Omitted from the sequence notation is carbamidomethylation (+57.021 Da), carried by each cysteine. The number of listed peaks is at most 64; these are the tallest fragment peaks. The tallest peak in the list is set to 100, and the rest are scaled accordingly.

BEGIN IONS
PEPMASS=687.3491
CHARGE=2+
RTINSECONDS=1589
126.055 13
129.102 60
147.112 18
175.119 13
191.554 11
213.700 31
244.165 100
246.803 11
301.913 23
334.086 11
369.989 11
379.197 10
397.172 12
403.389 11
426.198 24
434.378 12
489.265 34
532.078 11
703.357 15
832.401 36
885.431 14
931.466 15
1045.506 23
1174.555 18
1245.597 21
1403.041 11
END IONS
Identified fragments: 129.102 = y1-H2O, 147.112 = y1, 244.165 = y2, 426.198 = b4-NH3, 489.265 = y5, 703.357 = y7, 832.401 = y8, 885.431 = b8, 931.466 = y9, 1045.506 = y10, 1174.555 = y11, 1245.597 = y12
Peptide matches:
- KAENVEVDGSTPK (99%)
Modifications: none
Formula: C57H96N16O23
Theoretical neutral mass: 1372.6834 Da
Intensity explained: 66%
Bond coverage: 9 of 12
Protein match: Peptidyl-prolyl cis-trans isomerase (PPIB, A0A2B4T1D4)
Position in protein: 181-193
Organism: Stylophora pistillata
Measured neutral mass: 1372.684 Da
Residues whose order the peaks leave open: V7-D8, G9-T11

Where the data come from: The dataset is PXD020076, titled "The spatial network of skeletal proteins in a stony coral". Sample source (organism): Stylophora pistillata. Experimental condition: material: skeleton (cleaned skeletal powder); treatment: BS3 cross-linking; extract: EDTA-insoluble skeletal organic matrix. The digestion used trypsin. Instrument: Q Exactive HF.